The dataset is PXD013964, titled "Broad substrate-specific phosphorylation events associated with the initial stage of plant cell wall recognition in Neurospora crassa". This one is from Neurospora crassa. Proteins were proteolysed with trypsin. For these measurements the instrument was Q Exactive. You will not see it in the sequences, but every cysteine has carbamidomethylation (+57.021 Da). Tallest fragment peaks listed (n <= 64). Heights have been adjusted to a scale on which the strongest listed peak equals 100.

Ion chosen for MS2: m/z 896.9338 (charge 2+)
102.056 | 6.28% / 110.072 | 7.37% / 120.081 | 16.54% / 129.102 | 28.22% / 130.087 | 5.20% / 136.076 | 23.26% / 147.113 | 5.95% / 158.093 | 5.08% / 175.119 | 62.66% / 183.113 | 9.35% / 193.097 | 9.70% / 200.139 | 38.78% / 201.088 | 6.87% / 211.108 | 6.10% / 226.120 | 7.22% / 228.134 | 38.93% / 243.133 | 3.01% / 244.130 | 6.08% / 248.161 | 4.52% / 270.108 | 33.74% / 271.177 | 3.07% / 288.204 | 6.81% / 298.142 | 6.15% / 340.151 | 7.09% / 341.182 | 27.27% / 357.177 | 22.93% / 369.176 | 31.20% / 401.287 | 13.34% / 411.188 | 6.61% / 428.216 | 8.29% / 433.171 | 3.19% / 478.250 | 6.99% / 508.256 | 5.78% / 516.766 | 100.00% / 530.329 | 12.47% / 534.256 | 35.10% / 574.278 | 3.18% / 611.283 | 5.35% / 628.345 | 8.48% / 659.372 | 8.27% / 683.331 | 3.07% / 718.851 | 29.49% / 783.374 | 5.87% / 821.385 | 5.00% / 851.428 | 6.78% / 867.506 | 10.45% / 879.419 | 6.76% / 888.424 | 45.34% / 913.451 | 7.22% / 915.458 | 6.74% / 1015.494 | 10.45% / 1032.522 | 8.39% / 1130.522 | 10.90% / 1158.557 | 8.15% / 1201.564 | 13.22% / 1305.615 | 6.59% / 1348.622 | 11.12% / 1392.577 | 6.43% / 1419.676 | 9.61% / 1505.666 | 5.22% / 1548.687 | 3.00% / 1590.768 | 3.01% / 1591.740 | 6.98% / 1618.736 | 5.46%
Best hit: NLEAFADCGREELIR
Confidence: 0.99
Elemental formula: C75H121N23O26S; Calculated mass: 1791.8574 Da; Bond coverage: 10 of 14; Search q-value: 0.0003; Protein: Proteasome subunit alpha type (pca-6, Q1K6X9)
Identified fragments: 175.119 is y1 | 288.204 is y2 | 401.287 is y3 | 530.329 is y4 | 659.372 is y5 | 1032.522 is y8 | 516.766 is y8++ | 574.278 is y9++ | 683.331 is y11++ | 718.851 is y12++ | 783.374 is y13++ | 228.134 is b2 | 357.177 is b3 | 428.216 is b4 | 1392.577 is b12 | 1505.666 is b13 | 158.093 is y1-NH3 | 271.177 is y2-NH3 | 1015.494 is y8-NH3 | 508.256 is y8-NH3++ | 1130.522 is y9-NH3 | 1201.564 is y10-NH3 | 1348.622 is y11-NH3 | 1419.676 is y12-NH3 | 211.108 is b2-NH3 | 340.151 is b3-NH3 | 411.188 is b4-NH3 | 200.139 is a2 | 888.424 is p-NH3++ | 201.088 is int(EA) | 243.133 is int(LE) | 102.056 is E immonium | 120.081 is F immonium